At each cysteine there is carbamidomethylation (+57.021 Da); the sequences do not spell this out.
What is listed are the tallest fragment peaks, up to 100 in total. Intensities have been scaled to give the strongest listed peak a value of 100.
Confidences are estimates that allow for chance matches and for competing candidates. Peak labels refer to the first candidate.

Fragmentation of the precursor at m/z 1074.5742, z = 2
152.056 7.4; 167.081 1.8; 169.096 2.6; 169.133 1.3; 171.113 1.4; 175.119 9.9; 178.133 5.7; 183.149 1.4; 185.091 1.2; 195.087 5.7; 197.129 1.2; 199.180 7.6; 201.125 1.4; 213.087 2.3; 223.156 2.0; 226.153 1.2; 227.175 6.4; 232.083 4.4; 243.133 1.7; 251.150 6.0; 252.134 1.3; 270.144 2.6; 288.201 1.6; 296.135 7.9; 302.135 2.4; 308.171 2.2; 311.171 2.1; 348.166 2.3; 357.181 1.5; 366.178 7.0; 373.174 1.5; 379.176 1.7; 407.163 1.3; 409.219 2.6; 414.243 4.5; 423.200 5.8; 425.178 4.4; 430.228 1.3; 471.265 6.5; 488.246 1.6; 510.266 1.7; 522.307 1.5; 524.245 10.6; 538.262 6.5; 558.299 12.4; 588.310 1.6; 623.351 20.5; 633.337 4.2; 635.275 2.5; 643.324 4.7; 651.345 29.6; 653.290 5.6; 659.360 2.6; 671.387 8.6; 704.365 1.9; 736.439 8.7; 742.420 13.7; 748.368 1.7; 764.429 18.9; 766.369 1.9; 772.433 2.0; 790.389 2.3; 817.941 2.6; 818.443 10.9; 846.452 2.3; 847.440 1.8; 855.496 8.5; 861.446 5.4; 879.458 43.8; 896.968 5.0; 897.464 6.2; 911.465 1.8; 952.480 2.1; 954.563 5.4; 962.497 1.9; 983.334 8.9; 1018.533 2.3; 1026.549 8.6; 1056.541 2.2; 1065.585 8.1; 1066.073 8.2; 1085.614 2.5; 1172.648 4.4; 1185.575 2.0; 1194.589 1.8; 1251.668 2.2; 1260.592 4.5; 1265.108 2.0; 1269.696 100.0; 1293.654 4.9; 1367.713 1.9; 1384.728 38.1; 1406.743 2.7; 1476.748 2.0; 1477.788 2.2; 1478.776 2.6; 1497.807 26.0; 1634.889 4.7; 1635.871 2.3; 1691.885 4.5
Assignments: 175.119 [y1 +R]; 414.243 [y4 +PAA]; 471.265 [y5 +G]; 558.299 [y6 +S]; 671.387 [y7 +L]; 742.420 [y8 +A]; 855.496 [y9 +I]; 954.563 [y10 +V]; 1085.614 [y11 +M]; 1172.648 [y12 +S]; 1269.696 [y13 +P]; 1384.728 [y14 +D]; 1497.807 [y15 +L]; 1634.889 [y16 +H]; 817.941 [y16++]; 1691.885 [y17 +G]; 846.452 [y17++]; 896.968 [y18++ +T]; 227.175 [b2 +LL]; 651.345 [b6]; 764.429 [b7 +L]; 879.458 [b8 +D]; 1194.589 [b11 +PSM]; 1293.654 [b12 +V]; 1406.743 [b13 +I]; 1477.788 [b14 +A]; 1251.668 [y13-H2O]; 1367.713 [y14-NH3]; 952.480 [y19-H2O++]; 633.337 [b6-H2O]; 861.446 [b8-H2O]; 199.180 [a2]; 623.351 [a6]; 736.439 [a7]; 1065.585 [prec-H2O++]; 1066.073 [prec-NH3++]; 167.081 [PS-H2O internal]; 169.096 [PA internal]; 185.091 [PS internal]; 195.087 [GH internal]; 201.125 [LS internal]; 213.087 [DP internal]; 223.156 [HL-CO internal]; 243.133 [LE internal]; 251.150 [HL internal]; 296.135 [TGH internal]; 308.171 [GHL internal]; 366.178 [HLD internal]; 409.219 [TGHL internal]; 423.200 [GHLD internal]; 425.178 [ETGH internal]; 897.464 [y18++ isotope]
Ranked matches:
#1 LLETGHLDPSMVIALSGPAAR, almost certain, 99%
Elemental formula: C94H158N26O29S | Monoisotopic mass: 2147.1409 Da | Error: -3.3 ppm | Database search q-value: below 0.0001 | Source protein: Na(+)-translocating NADH-quinone reductase subunit A (nqrA, Q5LLJ1) | Species: Ruegeria pomeroyi | Measured neutral mass: 2147.134 Da

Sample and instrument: Species listed for the study: Alteromonas macleodii and Ruegeria pomeroyi DSS-3. Experimental condition: strain: DSS-3; material: cells; medium: glucose + acetate. Cleavage enzyme: trypsin. Acquisition was done on Orbitrap Fusion.